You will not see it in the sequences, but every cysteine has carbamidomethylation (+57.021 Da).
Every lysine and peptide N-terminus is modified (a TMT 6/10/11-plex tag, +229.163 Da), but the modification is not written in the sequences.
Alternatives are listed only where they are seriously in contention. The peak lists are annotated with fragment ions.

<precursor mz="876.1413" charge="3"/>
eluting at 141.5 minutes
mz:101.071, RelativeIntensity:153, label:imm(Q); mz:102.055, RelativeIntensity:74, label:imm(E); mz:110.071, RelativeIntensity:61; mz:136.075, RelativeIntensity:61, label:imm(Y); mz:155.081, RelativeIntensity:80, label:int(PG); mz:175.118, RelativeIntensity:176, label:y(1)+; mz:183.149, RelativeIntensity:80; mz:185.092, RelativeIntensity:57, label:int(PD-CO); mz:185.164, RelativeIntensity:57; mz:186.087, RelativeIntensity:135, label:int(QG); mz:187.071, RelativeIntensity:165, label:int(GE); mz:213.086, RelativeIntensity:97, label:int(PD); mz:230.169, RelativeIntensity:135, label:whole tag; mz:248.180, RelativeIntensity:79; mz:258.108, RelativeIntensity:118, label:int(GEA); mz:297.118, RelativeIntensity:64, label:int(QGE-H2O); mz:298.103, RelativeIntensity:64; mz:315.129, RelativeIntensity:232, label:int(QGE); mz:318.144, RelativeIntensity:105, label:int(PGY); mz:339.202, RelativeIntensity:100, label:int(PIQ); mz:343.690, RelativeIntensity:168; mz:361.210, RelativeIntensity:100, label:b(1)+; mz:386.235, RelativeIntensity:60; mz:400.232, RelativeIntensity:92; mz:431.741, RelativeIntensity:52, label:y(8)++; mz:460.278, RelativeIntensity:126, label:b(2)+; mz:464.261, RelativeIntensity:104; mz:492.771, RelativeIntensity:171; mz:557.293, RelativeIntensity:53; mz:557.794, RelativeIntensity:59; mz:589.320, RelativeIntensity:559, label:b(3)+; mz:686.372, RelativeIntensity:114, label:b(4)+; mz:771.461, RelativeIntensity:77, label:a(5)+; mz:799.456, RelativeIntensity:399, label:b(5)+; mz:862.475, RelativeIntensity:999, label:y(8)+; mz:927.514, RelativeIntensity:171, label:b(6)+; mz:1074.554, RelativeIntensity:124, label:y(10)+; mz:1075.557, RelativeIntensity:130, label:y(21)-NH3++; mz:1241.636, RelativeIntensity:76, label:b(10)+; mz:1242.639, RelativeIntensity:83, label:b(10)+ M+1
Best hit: MVEPIQGEAGVIVPDPGYLTGVR
Est. probability: 90%
Precursor error: -0.7 ppm | Backbone bonds with an ion: 10 of 22 | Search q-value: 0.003 | From protein: Ornithine aminotransferase, mitochondrial (Oat, P29758) | Taxon: Mus musculus | Precursor neutral mass: 2625.402 Da

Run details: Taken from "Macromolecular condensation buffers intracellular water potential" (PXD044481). Sample organism: Mus musculus. Lysis in urea, Lys-C/trypsin digestion, TMT10plex labelling, pooled, basic pH reverse-phase fractionation into 18 fractions, nanoLC-MS/MS on Q Exactive Plus, data-dependent acquisition. Sample conditions: material: primary lung fibroblasts; tmt channels: control, hypoosmotic, hyperosmotic, low temperature, high temperature (duplicates) mixed in one run. Cleavage enzyme: trypsin. Peptides were fragmented with HCD.